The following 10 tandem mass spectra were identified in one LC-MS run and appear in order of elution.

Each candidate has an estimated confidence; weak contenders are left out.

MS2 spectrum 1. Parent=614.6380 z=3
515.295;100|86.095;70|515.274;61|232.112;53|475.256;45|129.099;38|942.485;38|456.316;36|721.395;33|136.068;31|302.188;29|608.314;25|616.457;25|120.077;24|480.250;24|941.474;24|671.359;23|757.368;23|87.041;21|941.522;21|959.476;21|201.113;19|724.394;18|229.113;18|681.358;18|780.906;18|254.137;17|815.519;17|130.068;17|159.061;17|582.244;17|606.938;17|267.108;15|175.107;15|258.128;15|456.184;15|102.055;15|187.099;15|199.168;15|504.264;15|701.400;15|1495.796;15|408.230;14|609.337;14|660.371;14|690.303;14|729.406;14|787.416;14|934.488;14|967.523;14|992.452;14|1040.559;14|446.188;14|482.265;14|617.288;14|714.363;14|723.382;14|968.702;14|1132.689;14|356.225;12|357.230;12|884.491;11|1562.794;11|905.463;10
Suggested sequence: TSGAEWGLVGYIQGTFR - 90%
Calculated monoisotopic mass: 1840.9108 Da; Intensity explained: 16%; Bonds covered: 6 of 16
Fragment matches:
515.295;100 unassigned|86.095;70 imm L/I|515.274;61 unassigned|232.112;53 unassigned|475.256;45 unassigned|129.099;38 unassigned|942.485;38 unassigned|456.316;36 unassigned|721.395;33 y6|136.068;31 unassigned|302.188;29 unassigned|608.314;25 y5|616.457;25 unassigned|120.077;24 unassigned|480.250;24 y4|941.474;24 y8|671.359;23 unassigned|757.368;23 unassigned|87.041;21 unassigned|941.522;21 unassigned|959.476;21 unassigned|201.113;19 unassigned|724.394;18 unassigned|229.113;18 unassigned|681.358;18 unassigned|780.906;18 unassigned|254.137;17 unassigned|815.519;17 unassigned|130.068;17 unassigned|159.061;17 unassigned|582.244;17 unassigned|606.938;17 unassigned|267.108;15 unassigned|175.107;15 unassigned|258.128;15 unassigned|456.184;15 unassigned|102.055;15 imm E|187.099;15 unassigned|199.168;15 unassigned|504.264;15 unassigned|701.400;15 unassigned|1495.796;15 unassigned|408.230;14 unassigned|609.337;14 unassigned|660.371;14 unassigned|690.303;14 unassigned|729.406;14 unassigned|787.416;14 unassigned|934.488;14 unassigned|967.523;14 unassigned|992.452;14 unassigned|1040.559;14 y9|446.188;14 b5|482.265;14 unassigned|617.288;14 unassigned|714.363;14 unassigned|723.382;14 unassigned|968.702;14 unassigned|1132.689;14 unassigned|356.225;12 unassigned|357.230;12 unassigned|884.491;11 unassigned|1562.794;11 unassigned|905.463;10 unassigned

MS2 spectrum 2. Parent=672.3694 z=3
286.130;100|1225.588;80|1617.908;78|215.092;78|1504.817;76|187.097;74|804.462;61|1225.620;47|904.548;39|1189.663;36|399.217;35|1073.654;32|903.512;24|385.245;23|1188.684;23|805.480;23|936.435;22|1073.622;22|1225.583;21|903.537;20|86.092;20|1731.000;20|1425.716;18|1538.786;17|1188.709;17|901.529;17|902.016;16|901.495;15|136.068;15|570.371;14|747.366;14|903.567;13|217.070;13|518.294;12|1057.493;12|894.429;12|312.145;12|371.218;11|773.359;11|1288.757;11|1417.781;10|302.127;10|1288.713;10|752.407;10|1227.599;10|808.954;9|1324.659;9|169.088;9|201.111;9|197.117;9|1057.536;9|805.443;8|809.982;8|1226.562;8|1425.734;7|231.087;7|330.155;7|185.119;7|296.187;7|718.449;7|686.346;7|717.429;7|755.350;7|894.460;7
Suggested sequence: DVAILSEVDGIVSFGKPIR - 90%
Calculated monoisotopic mass: 2014.1099 Da; Intensity explained: 15%; Bonds covered: 8 of 18; Taxon: Helicobacter pylori
Fragment matches:
286.130;100 unassigned|1225.588;80 unassigned|1617.908;78 unassigned|215.092;78 unassigned|1504.817;76 unassigned|187.097;74 unassigned|804.462;61 y7|1225.620;47 unassigned|904.548;39 unassigned|1189.663;36 unassigned|399.217;35 b4|1073.654;32 y10|903.512;24 unassigned|385.245;23 unassigned|1188.684;23 y11|805.480;23 unassigned|936.435;22 unassigned|1073.622;22 unassigned|1225.583;21 unassigned|903.537;20 y8|86.092;20 unassigned|1731.000;20 unassigned|1425.716;18 unassigned|1538.786;17 unassigned|1188.709;17 unassigned|901.529;17 unassigned|902.016;16 unassigned|901.495;15 unassigned|136.068;15 unassigned|570.371;14 y5|747.366;14 unassigned|903.567;13 unassigned|217.070;13 unassigned|518.294;12 unassigned|1057.493;12 unassigned|894.429;12 unassigned|312.145;12 unassigned|371.218;11 unassigned|773.359;11 unassigned|1288.757;11 unassigned|1417.781;10 unassigned|302.127;10 unassigned|1288.713;10 unassigned|752.407;10 y14++|1227.599;10 unassigned|808.954;9 y15++|1324.659;9 unassigned|169.088;9 unassigned|201.111;9 unassigned|197.117;9 unassigned|1057.536;9 unassigned|805.443;8 unassigned|809.982;8 unassigned|1226.562;8 unassigned|1425.734;7 unassigned|231.087;7 unassigned|330.155;7 unassigned|185.119;7 unassigned|296.187;7 unassigned|718.449;7 unassigned|686.346;7 unassigned|717.429;7 y6|755.350;7 unassigned|894.460;7 unassigned
Likely interfering peptide: LKEDAESYLGESVTEAVITVPAYFNDSQRK (5+, m/z 672.73): y6 747.366, b7 773.359, y10 1225.588, y11 1324.659, y13 1538.786

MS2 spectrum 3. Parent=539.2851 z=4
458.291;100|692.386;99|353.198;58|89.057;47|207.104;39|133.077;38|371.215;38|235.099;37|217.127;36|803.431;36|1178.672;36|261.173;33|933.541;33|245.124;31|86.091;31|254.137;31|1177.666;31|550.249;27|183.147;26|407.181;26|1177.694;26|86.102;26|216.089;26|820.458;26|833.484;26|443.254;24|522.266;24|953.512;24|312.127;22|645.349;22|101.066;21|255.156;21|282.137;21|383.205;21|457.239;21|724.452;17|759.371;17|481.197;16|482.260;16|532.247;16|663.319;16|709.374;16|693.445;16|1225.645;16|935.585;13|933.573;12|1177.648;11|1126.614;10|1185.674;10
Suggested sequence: AYTDVLNTVPFIQYAPTIK - 90%
Calculated monoisotopic mass: 2153.1409 Da; Intensity explained: 30%; Bonds covered: 6 of 18
Fragment matches:
458.291;100 y4|692.386;99 y6|353.198;58 unassigned|89.057;47 unassigned|207.104;39 unassigned|133.077;38 unassigned|371.215;38 unassigned|235.099;37 unassigned|217.127;36 unassigned|803.431;36 y7-NH3|1178.672;36 y10 M+1|261.173;33 unassigned|933.541;33 y8|245.124;31 unassigned|86.091;31 unassigned|254.137;31 unassigned|1177.666;31 y10|550.249;27 b5|183.147;26 unassigned|407.181;26 unassigned|1177.694;26 unassigned|86.102;26 unassigned|216.089;26 unassigned|820.458;26 y7|833.484;26 unassigned|443.254;24 unassigned|522.266;24 unassigned|953.512;24 unassigned|312.127;22 unassigned|645.349;22 unassigned|101.066;21 unassigned|255.156;21 unassigned|282.137;21 unassigned|383.205;21 unassigned|457.239;21 unassigned|724.452;17 unassigned|759.371;17 b7-H2O|481.197;16 unassigned|482.260;16 unassigned|532.247;16 b5-H2O|663.319;16 unassigned|709.374;16 unassigned|693.445;16 unassigned|1225.645;16 unassigned|935.585;13 unassigned|933.573;12 unassigned|1177.648;11 unassigned|1126.614;10 unassigned|1185.674;10 unassigned

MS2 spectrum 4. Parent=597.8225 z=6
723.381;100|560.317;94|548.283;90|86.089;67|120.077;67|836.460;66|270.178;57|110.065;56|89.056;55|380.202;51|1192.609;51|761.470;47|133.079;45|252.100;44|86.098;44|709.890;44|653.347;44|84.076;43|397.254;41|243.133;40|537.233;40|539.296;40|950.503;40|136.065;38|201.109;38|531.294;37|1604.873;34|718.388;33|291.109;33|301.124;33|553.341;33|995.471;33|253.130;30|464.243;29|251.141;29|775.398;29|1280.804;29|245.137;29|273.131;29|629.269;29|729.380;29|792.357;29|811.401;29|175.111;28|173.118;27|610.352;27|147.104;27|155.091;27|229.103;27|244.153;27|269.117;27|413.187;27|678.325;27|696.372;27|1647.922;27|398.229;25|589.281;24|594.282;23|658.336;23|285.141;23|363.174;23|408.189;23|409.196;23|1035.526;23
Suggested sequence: HNGVEFGVRVPLLINKFLSAGPNATNLYYHLK - 90%
Calculated monoisotopic mass: 3580.9307 Da; Intensity explained: 36%; Bonds covered: 12 of 31
Fragment matches:
723.381;100 y5|560.317;94 y4|548.283;90 b10++|86.089;67 unassigned|120.077;67 imm F|836.460;66 y6|270.178;57 unassigned|110.065;56 unassigned|89.056;55 unassigned|380.202;51 a4|1192.609;51 b11|761.470;47 unassigned|133.079;45 unassigned|252.100;44 unassigned|86.098;44 imm L/I|709.890;44 b13++|653.347;44 b12++|84.076;43 unassigned|397.254;41 y3|243.133;40 unassigned|537.233;40 b5|539.296;40 unassigned|950.503;40 y7|136.065;38 unassigned|201.109;38 unassigned|531.294;37 unassigned|1604.873;34 unassigned|718.388;33 unassigned|291.109;33 unassigned|301.124;33 unassigned|553.341;33 unassigned|995.471;33 unassigned|253.130;30 unassigned|464.243;29 y12+++|251.141;29 unassigned|775.398;29 unassigned|1280.804;29 unassigned|245.137;29 unassigned|273.131;29 unassigned|629.269;29 unassigned|729.380;29 unassigned|792.357;29 unassigned|811.401;29 unassigned|175.111;28 unassigned|173.118;27 unassigned|610.352;27 unassigned|147.104;27 unassigned|155.091;27 unassigned|229.103;27 unassigned|244.153;27 unassigned|269.117;27 b5++|413.187;27 unassigned|678.325;27 unassigned|696.372;27 unassigned|1647.922;27 unassigned|398.229;25 unassigned|589.281;24 unassigned|594.282;23 unassigned|658.336;23 y11-H2O++|285.141;23 unassigned|363.174;23 unassigned|408.189;23 b4|409.196;23 unassigned|1035.526;23 unassigned

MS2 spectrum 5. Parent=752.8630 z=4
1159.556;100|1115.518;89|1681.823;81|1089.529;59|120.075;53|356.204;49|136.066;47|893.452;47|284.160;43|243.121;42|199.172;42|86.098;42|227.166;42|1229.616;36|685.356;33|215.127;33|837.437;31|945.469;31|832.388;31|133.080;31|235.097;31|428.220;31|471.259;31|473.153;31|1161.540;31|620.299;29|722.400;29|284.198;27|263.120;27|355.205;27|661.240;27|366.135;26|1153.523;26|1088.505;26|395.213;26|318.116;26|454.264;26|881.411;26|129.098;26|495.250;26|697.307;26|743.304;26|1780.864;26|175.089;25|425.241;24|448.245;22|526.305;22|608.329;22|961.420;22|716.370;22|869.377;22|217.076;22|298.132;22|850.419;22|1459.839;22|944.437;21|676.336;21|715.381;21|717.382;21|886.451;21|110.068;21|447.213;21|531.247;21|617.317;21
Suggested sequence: ILEVSTNENDLVLDFFAGSGTTC(+57.02)AVAHK - 90%
Calculated monoisotopic mass: 3007.4597 Da; Intensity explained: 23%; Bonds covered: 8 of 27
Fragment matches:
1159.556;100 y12|1115.518;89 b10|1681.823;81 y16|1089.529;59 unassigned|120.075;53 unassigned|356.204;49 unassigned|136.066;47 unassigned|893.452;47 unassigned|284.160;43 unassigned|243.121;42 unassigned|199.172;42 unassigned|86.098;42 imm L/I|227.166;42 unassigned|1229.616;36 unassigned|685.356;33 y6|215.127;33 unassigned|837.437;31 unassigned|945.469;31 unassigned|832.388;31 y16-H2O++|133.080;31 unassigned|235.097;31 unassigned|428.220;31 unassigned|471.259;31 unassigned|473.153;31 unassigned|1161.540;31 unassigned|620.299;29 unassigned|722.400;29 unassigned|284.198;27 unassigned|263.120;27 unassigned|355.205;27 y3|661.240;27 unassigned|366.135;26 unassigned|1153.523;26 unassigned|1088.505;26 y11|395.213;26 unassigned|318.116;26 unassigned|454.264;26 unassigned|881.411;26 unassigned|129.098;26 unassigned|495.250;26 unassigned|697.307;26 unassigned|743.304;26 unassigned|1780.864;26 y17|175.089;25 unassigned|425.241;24 unassigned|448.245;22 unassigned|526.305;22 unassigned|608.329;22 unassigned|961.420;22 unassigned|716.370;22 unassigned|869.377;22 unassigned|217.076;22 unassigned|298.132;22 unassigned|850.419;22 unassigned|1459.839;22 unassigned|944.437;21 unassigned|676.336;21 unassigned|715.381;21 unassigned|717.382;21 unassigned|886.451;21 b8|110.068;21 unassigned|447.213;21 unassigned|531.247;21 unassigned|617.317;21 unassigned

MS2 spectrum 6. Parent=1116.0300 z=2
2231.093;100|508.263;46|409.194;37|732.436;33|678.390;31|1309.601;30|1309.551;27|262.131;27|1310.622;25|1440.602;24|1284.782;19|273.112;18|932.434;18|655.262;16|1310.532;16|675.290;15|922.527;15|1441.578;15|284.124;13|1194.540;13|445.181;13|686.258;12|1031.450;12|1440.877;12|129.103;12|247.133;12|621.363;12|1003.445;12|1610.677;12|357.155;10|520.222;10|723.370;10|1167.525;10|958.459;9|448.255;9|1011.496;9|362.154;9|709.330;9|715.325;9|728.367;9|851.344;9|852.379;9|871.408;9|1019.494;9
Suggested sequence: SANWSEREAYDMLGIVFDK - 90%
Calculated monoisotopic mass: 2230.0365 Da; Intensity explained: 20%; Bonds covered: 6 of 18
Fragment matches:
2231.093;100 unassigned|508.263;46 unassigned|409.194;37 unassigned|732.436;33 unassigned|678.390;31 y6|1309.601;30 unassigned|1309.551;27 b11|262.131;27 unassigned|1310.622;25 unassigned|1440.602;24 b12|1284.782;19 unassigned|273.112;18 unassigned|932.434;18 unassigned|655.262;16 unassigned|1310.532;16 unassigned|675.290;15 unassigned|922.527;15 y8|1441.578;15 unassigned|284.124;13 unassigned|1194.540;13 b10|445.181;13 unassigned|686.258;12 unassigned|1031.450;12 b9|1440.877;12 unassigned|129.103;12 y1-H2O|247.133;12 unassigned|621.363;12 y5|1003.445;12 unassigned|1610.677;12 b14|357.155;10 unassigned|520.222;10 unassigned|723.370;10 unassigned|1167.525;10 unassigned|958.459;9 unassigned|448.255;9 unassigned|1011.496;9 unassigned|362.154;9 unassigned|709.330;9 unassigned|715.325;9 unassigned|728.367;9 unassigned|851.344;9 unassigned|852.379;9 unassigned|871.408;9 unassigned|1019.494;9 unassigned

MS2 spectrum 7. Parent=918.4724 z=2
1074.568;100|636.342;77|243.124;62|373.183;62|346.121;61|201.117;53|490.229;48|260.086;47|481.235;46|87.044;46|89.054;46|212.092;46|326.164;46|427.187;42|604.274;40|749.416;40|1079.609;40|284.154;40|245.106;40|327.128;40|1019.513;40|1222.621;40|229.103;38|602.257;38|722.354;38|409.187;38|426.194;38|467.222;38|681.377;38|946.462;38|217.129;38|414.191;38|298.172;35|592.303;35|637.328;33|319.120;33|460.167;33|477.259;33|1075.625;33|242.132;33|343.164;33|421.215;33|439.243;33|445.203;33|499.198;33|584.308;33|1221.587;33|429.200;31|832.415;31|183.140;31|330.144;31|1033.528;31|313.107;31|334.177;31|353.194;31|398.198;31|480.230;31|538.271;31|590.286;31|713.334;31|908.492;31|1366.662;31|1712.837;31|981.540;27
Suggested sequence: MQLELFPIDLPYASAK - 90%
Calculated monoisotopic mass: 1834.9539 Da; Intensity explained: 11%; Bonds covered: 4 of 15
Fragment matches:
1074.568;100 y10|636.342;77 y6|243.124;62 unassigned|373.183;62 b3|346.121;61 unassigned|201.117;53 unassigned|490.229;48 unassigned|260.086;47 unassigned|481.235;46 unassigned|87.044;46 unassigned|89.054;46 unassigned|212.092;46 unassigned|326.164;46 unassigned|427.187;42 unassigned|604.274;40 unassigned|749.416;40 y7|1079.609;40 unassigned|284.154;40 unassigned|245.106;40 unassigned|327.128;40 unassigned|1019.513;40 unassigned|1222.621;40 unassigned|229.103;38 unassigned|602.257;38 unassigned|722.354;38 unassigned|409.187;38 unassigned|426.194;38 unassigned|467.222;38 unassigned|681.377;38 unassigned|946.462;38 unassigned|217.129;38 unassigned|414.191;38 unassigned|298.172;35 unassigned|592.303;35 unassigned|637.328;33 unassigned|319.120;33 unassigned|460.167;33 unassigned|477.259;33 unassigned|1075.625;33 unassigned|242.132;33 unassigned|343.164;33 unassigned|421.215;33 unassigned|439.243;33 unassigned|445.203;33 unassigned|499.198;33 unassigned|584.308;33 unassigned|1221.587;33 unassigned|429.200;31 unassigned|832.415;31 unassigned|183.140;31 unassigned|330.144;31 unassigned|1033.528;31 unassigned|313.107;31 unassigned|334.177;31 unassigned|353.194;31 unassigned|398.198;31 unassigned|480.230;31 unassigned|538.271;31 unassigned|590.286;31 unassigned|713.334;31 unassigned|908.492;31 unassigned|1366.662;31 unassigned|1712.837;31 unassigned|981.540;27 unassigned

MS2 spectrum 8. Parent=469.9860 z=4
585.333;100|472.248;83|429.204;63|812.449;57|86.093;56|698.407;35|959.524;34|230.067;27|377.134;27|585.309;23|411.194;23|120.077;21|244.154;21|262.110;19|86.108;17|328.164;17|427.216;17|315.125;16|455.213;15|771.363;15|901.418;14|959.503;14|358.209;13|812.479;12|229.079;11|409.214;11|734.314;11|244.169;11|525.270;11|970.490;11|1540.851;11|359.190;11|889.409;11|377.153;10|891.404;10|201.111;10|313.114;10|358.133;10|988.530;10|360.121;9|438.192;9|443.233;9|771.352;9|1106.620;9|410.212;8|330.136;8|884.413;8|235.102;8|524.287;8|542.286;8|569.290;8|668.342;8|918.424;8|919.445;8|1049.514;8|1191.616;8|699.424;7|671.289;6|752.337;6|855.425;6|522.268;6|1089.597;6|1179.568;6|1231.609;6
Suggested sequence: VNNTLNDFFNLLNNPK - 99%
Calculated monoisotopic mass: 1875.9479 Da; Intensity explained: 49%; Bonds covered: 11 of 15
Fragment matches:
585.333;100 y5|472.248;83 y4|429.204;63 b4|812.449;57 y7|86.093;56 unassigned|698.407;35 y6|959.524;34 y8|230.067;27 unassigned|377.134;27 unassigned|585.309;23 unassigned|411.194;23 b4-H2O|120.077;21 unassigned|244.154;21 unassigned|262.110;19 unassigned|86.108;17 unassigned|328.164;17 b3|427.216;17 unassigned|315.125;16 unassigned|455.213;15 unassigned|771.363;15 b7|901.418;14 b8-NH3|959.503;14 unassigned|358.209;13 y3|812.479;12 unassigned|229.079;11 unassigned|409.214;11 unassigned|734.314;11 unassigned|244.169;11 y2|525.270;11 b5-NH3|970.490;11 unassigned|1540.851;11 unassigned|359.190;11 unassigned|889.409;11 unassigned|377.153;10 unassigned|891.404;10 unassigned|201.111;10 unassigned|313.114;10 unassigned|358.133;10 unassigned|988.530;10 unassigned|360.121;9 unassigned|438.192;9 unassigned|443.233;9 unassigned|771.352;9 unassigned|1106.620;9 y9|410.212;8 unassigned|330.136;8 NNT internal|884.413;8 unassigned|235.102;8 unassigned|524.287;8 b5-H2O|542.286;8 b5|569.290;8 unassigned|668.342;8 y11++|918.424;8 b8|919.445;8 unassigned|1049.514;8 unassigned|1191.616;8 unassigned|699.424;7 unassigned|671.289;6 unassigned|752.337;6 unassigned|855.425;6 unassigned|522.268;6 FFNL internal|1089.597;6 unassigned|1179.568;6 unassigned|1231.609;6 unassigned

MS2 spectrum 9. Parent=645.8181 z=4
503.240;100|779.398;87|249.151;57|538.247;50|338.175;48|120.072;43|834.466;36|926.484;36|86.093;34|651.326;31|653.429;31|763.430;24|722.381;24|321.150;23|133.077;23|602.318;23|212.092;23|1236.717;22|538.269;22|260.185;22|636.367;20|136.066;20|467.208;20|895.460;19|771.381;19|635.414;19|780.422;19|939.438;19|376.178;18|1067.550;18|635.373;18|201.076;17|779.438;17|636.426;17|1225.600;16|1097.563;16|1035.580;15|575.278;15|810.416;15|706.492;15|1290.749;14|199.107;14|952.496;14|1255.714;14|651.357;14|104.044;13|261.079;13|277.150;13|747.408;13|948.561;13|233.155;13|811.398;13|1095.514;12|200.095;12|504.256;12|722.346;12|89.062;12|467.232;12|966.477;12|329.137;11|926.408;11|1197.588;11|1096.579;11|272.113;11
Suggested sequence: VSMEGVEDRPGIAAEIFGALAEYR - 90%
Calculated monoisotopic mass: 2579.2690 Da; Intensity explained: 20%; Bonds covered: 9 of 23; Taxon: Helicobacter pylori
Fragment matches:
503.240;100 unassigned|779.398;87 y7|249.151;57 unassigned|538.247;50 unassigned|338.175;48 unassigned|120.072;43 unassigned|834.466;36 unassigned|926.484;36 y8|86.093;34 unassigned|651.326;31 unassigned|653.429;31 unassigned|763.430;24 unassigned|722.381;24 y6|321.150;23 y2-NH3|133.077;23 unassigned|602.318;23 unassigned|212.092;23 unassigned|1236.717;22 unassigned|538.269;22 y4|260.185;22 unassigned|636.367;20 unassigned|136.066;20 unassigned|467.208;20 unassigned|895.460;19 unassigned|771.381;19 b15++|635.414;19 unassigned|780.422;19 y15-H2O++|939.438;19 unassigned|376.178;18 unassigned|1067.550;18 y20++|635.373;18 unassigned|201.076;17 unassigned|779.438;17 unassigned|636.426;17 unassigned|1225.600;16 unassigned|1097.563;16 unassigned|1035.580;15 unassigned|575.278;15 unassigned|810.416;15 unassigned|706.492;15 unassigned|1290.749;14 unassigned|199.107;14 unassigned|952.496;14 unassigned|1255.714;14 unassigned|651.357;14 y5|104.044;13 unassigned|261.079;13 unassigned|277.150;13 unassigned|747.408;13 unassigned|948.561;13 unassigned|233.155;13 unassigned|811.398;13 unassigned|1095.514;12 unassigned|200.095;12 unassigned|504.256;12 unassigned|722.346;12 unassigned|89.062;12 unassigned|467.232;12 y3|966.477;12 unassigned|329.137;11 unassigned|926.408;11 unassigned|1197.588;11 y22++|1096.579;11 unassigned|272.113;11 unassigned

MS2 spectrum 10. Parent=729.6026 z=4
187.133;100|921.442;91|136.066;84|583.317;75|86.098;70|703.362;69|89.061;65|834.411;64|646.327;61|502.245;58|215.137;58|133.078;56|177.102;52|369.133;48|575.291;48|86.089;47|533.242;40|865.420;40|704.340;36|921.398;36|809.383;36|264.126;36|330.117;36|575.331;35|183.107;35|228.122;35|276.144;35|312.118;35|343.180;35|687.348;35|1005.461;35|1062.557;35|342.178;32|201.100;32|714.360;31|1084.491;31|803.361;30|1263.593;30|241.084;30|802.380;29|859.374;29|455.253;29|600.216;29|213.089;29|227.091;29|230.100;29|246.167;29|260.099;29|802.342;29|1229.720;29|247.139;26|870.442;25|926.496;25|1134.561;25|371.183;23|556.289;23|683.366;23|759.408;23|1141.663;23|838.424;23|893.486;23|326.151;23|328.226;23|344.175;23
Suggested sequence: TIIEQEMDLLFRNDLYSMQAEEVK - 90%
Calculated monoisotopic mass: 2914.4092 Da; Intensity explained: 21%; Bonds covered: 8 of 23; Taxon: Helicobacter pylori
Fragment matches:
187.133;100 unassigned|921.442;91 y8|136.066;84 unassigned|583.317;75 unassigned|86.098;70 imm L/I|703.362;69 y6|89.061;65 unassigned|834.411;64 y7|646.327;61 unassigned|502.245;58 unassigned|215.137;58 b2|133.078;56 unassigned|177.102;52 unassigned|369.133;48 unassigned|575.291;48 unassigned|86.089;47 unassigned|533.242;40 unassigned|865.420;40 y14++|704.340;36 unassigned|921.398;36 unassigned|809.383;36 unassigned|264.126;36 unassigned|330.117;36 unassigned|575.331;35 unassigned|183.107;35 unassigned|228.122;35 unassigned|276.144;35 unassigned|312.118;35 unassigned|343.180;35 y6-H2O++|687.348;35 unassigned|1005.461;35 unassigned|1062.557;35 unassigned|342.178;32 unassigned|201.100;32 unassigned|714.360;31 b6|1084.491;31 y9|803.361;30 unassigned|1263.593;30 unassigned|241.084;30 unassigned|802.380;29 unassigned|859.374;29 unassigned|455.253;29 unassigned|600.216;29 unassigned|213.089;29 unassigned|227.091;29 unassigned|230.100;29 unassigned|246.167;29 unassigned|260.099;29 unassigned|802.342;29 unassigned|1229.720;29 unassigned|247.139;26 unassigned|870.442;25 unassigned|926.496;25 unassigned|1134.561;25 unassigned|371.183;23 unassigned|556.289;23 unassigned|683.366;23 unassigned|759.408;23 unassigned|1141.663;23 unassigned|838.424;23 unassigned|893.486;23 unassigned|326.151;23 unassigned|328.226;23 b3|344.175;23 unassigned

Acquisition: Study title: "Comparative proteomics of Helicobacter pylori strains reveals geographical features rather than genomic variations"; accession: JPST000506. Conditions of this sample: organism: Helicobacter pylori. Digestion protease: trypsin.